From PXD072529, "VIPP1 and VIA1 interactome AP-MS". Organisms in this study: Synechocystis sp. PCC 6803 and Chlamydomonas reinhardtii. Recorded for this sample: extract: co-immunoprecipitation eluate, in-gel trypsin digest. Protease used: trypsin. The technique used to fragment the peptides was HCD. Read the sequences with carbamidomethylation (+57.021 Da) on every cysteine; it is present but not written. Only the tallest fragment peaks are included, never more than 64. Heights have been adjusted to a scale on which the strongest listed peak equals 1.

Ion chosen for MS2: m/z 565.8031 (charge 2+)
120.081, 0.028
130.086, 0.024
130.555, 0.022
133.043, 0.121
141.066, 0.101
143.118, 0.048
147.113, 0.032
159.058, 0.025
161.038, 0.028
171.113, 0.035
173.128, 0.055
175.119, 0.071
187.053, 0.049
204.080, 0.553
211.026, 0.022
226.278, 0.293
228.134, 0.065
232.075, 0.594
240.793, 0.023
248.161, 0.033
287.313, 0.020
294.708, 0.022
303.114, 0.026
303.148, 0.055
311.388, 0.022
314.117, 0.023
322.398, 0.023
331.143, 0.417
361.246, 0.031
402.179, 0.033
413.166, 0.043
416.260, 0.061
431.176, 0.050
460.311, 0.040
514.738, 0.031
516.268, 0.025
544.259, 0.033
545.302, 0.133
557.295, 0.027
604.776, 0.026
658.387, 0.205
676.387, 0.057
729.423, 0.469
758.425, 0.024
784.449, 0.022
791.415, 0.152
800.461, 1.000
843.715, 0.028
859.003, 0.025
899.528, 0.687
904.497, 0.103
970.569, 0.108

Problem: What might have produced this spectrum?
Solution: CAVAALEQLR (confident, 99%)

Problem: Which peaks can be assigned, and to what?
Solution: y7 = 800.461, y8 = 899.528, b2 = 232.075, a2 = 204.080, y6 = 729.423, b3 = 331.143, y5 = 658.387, y4 = 545.302, a1 = 133.043, y9 = 970.569, y1 = 175.119, y3 = 416.260, a3 = 303.148, int AV-CO = 143.118, int AV = 171.113, b4 = 402.179

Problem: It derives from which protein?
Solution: Uncharacterized protein (CHLRE_16g659950v5, A8J8M5, Chlamydomonas reinhardtii), residues 642 to 651; the same sequence is also encoded elsewhere (other genes: 1).

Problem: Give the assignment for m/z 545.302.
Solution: m/z 545.302 represents y4, namely the last 4 residues (EQLR), charge 1+.

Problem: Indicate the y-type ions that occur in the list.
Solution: y1, y3, y4, y5, y6, y7, y8 and y9.

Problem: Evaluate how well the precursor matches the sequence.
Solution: The error is +0.2 ppm relative to the theoretical m/z of 565.8030.